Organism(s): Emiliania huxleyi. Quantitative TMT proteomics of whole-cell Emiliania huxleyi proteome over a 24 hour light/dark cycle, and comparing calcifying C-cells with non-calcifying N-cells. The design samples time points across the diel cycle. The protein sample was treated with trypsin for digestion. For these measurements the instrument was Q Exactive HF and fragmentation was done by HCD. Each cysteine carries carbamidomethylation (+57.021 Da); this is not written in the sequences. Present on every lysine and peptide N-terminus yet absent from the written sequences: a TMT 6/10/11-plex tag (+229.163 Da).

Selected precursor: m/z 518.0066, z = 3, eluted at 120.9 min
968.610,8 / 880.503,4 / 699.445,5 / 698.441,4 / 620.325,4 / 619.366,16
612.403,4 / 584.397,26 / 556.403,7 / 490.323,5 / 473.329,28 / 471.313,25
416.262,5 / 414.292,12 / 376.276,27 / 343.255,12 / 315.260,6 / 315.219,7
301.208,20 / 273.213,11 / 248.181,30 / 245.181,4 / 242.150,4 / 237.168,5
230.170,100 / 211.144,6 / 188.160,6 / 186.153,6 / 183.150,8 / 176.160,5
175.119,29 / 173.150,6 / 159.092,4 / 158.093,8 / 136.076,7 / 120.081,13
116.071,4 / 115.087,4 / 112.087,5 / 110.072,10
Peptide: ALGLPLERPK
How sure: 0.99
Modified residues: only the fixed ones | Molecular formula: C66[13C]8H128N16[15N]2O17 | Calculated monoisotopic mass: 1550.9914 Da | Protein match: Citrate synthase (EMIHUDRAFT_467883, R1FBN4) | Residues: 428-437 | Species: Emiliania huxleyi | Stretches of unproven order: P5-E7
Peak assignments:
230.170,cleaved tag
473.329,y2
376.276,y1
584.397,b4
471.313,b3
301.208,b1
414.292,b2
273.213,a1
968.610,y6
556.403,a4
315.219,y3(2+)
237.168,y2(2+)
112.087,R-NH3 immonium
612.403,y3-NH3